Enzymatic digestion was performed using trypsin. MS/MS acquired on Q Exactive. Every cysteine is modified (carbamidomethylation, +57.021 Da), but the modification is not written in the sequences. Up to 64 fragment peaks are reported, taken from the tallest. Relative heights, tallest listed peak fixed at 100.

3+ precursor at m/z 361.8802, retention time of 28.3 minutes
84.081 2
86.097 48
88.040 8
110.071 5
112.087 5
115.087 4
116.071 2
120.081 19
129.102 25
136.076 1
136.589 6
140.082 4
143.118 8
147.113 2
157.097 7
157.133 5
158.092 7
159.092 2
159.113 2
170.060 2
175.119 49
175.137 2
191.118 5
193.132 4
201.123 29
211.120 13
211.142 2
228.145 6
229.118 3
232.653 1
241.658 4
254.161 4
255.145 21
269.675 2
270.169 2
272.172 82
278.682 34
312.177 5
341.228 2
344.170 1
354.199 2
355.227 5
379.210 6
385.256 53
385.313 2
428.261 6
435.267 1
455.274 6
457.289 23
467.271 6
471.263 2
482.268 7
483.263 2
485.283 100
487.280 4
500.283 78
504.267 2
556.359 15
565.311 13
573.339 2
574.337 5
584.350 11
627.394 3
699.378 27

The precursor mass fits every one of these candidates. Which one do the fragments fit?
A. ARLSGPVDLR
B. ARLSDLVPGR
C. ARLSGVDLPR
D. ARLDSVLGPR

ARLSGVDLPR, option C. Count of matched b and y ions: 5 for A, 4 for B, 12 for C and 5 for D.

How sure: confident
Explained peaks: 86.097: imm(L/I); 88.040: imm(D); 112.087: imm(R-NH3); 129.102: GV-CO internal; 136.589: y(2)^2; 157.097: GV internal; 158.092: y(1)-NH3; 175.119: y(1); 193.132: y(3)^2; 201.123: LS internal; 211.120: b(2)-NH3; 228.145: b(2); 229.118: DL internal; 254.161: y(2)-H2O; 255.145: y(2)-NH3; 272.172: y(2); 341.228: b(3); 385.256: y(3); 428.261: b(4); 457.289: a(5); 467.271: b(5)-H2O; 482.268: y(4)-H2O; 485.283: b(5); 500.283: y(4); 556.359: a(6); 584.350: b(6); 699.378: b(7)